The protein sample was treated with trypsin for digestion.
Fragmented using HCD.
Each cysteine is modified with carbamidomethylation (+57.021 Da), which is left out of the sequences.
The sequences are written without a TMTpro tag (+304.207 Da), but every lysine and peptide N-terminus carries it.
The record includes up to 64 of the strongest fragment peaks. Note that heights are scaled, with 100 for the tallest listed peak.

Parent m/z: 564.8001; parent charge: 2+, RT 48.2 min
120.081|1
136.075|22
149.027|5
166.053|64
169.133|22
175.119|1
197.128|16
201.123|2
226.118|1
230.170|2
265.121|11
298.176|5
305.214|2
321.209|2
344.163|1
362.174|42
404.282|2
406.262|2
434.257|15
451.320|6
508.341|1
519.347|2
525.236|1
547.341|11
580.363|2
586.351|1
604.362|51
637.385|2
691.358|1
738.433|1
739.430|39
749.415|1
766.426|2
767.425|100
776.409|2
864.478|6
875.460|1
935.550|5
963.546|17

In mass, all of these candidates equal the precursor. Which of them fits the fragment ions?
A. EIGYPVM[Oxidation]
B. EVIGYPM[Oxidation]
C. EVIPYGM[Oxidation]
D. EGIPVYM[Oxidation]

A fits best. Matched b and y fragment ions: 10 for A, 3 for B, 3 for C and 5 for D.

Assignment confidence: very high, 99%
Explained peaks: imm Y 136.075, y1+ 166.053, internal PV-CO 169.133, internal PV 197.128, y2-CH4SO+ 201.123, y2+ 265.121, y3-CH4SO+ 298.176, whole tag 305.214, y3-H2O+ 344.163, y3+ 362.174, a1+ 406.262, b1+ 434.257, a2+ 519.347, y4+ 525.236, b2+ 547.341, b3-H2O+ 586.351, b3+ 604.362, a4+ 739.430, b4-H2O+ 749.415, b4+ 767.425, b5+ 864.478, a6+ 935.550, b6+ 963.546